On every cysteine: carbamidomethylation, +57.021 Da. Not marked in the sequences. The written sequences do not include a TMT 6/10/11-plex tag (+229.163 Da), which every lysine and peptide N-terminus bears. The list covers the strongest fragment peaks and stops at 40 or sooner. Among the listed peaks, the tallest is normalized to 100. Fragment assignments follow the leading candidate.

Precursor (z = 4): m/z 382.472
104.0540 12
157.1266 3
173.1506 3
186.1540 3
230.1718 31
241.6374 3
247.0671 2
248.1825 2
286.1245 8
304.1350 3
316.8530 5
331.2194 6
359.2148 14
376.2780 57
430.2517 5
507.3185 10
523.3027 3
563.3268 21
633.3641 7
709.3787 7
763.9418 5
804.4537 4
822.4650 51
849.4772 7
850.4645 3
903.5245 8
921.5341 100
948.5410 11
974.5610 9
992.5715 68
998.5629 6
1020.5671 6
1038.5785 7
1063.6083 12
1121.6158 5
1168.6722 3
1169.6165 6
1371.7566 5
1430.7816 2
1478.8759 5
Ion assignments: none made
Proposed peptide: no peptide assigned
Observed mass: 1525.859 Da

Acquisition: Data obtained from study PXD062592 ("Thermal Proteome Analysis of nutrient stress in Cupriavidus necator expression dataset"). The material is from Cupriavidus necator H16. Sample conditions: strain: H16; material: cells. Protease for the digest: trypsin. Measured on Q Exactive. Peaks come from MaxQuant's processed lists, in which most multiply charged fragments are given as 1+.